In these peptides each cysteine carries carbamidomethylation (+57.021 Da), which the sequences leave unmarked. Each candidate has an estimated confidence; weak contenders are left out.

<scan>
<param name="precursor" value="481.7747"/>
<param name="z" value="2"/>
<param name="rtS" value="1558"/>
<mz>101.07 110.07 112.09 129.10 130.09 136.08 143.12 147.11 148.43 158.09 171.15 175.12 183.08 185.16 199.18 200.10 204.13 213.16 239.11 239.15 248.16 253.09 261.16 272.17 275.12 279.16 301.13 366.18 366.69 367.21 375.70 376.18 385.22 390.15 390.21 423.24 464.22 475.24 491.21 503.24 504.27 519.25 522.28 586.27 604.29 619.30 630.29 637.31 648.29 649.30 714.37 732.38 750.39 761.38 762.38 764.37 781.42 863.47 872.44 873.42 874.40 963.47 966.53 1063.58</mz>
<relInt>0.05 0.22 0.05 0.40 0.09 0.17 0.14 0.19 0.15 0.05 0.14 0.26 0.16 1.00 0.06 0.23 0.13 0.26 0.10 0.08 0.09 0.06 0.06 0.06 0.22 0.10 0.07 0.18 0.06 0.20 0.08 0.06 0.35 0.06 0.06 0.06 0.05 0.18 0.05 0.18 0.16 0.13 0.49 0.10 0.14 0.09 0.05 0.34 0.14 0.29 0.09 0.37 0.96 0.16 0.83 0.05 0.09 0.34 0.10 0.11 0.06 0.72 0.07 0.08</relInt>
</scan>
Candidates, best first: {"VILDHHTK": "near certain"}
Modifications: none | Calculated monoisotopic mass: 961.5345 Da | Intensity explained: 54% | Bond coverage: 7 of 7 | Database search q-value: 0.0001 | Residues the ladder does not order: none
Interpreted peaks: {"imm(H)": 110.07, "y1-18": 129.10, "y1-17": 130.09, "y1": 147.11, "a2": 185.16, "b2": 213.16, "internal-HT": 239.11, "y2": 248.16, "internal-DH": 253.09, "internal-HH": 275.12, "internal-LDH": 366.18, "y6-18^2": 366.69, "y3-18": 367.21, "y6^2": 375.70, "y3": 385.22, "internal-DHH": 390.15, "y7-18^2": 423.24, "internal-LDHH": 503.24, "y4-18": 504.27, "y4": 522.28, "y5-18": 619.30, "y5": 637.31, "y6-18": 732.38, "y6": 750.39, "y7": 863.47}
Likely also present: AQLEESQR, charge 2, m/z 480.74; its peaks: y1 175.12, b2 200.10, y3 390.21, y4 519.25, y5 648.29, y6 761.38

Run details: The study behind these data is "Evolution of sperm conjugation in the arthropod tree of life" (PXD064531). Spermatostyles microdissected from seminal vesicles, sperm removed, solubilised in Laemmli buffer, separated by SDS-PAGE into 4 slices, in-gel trypsin digestion; nanoLC C18 90 min gradient on Orbitrap Fusion Lumos, data-dependent top-20 CID MS/MS. Proteins were proteolysed with trypsin. Acquisition was done on Orbitrap Fusion Lumos.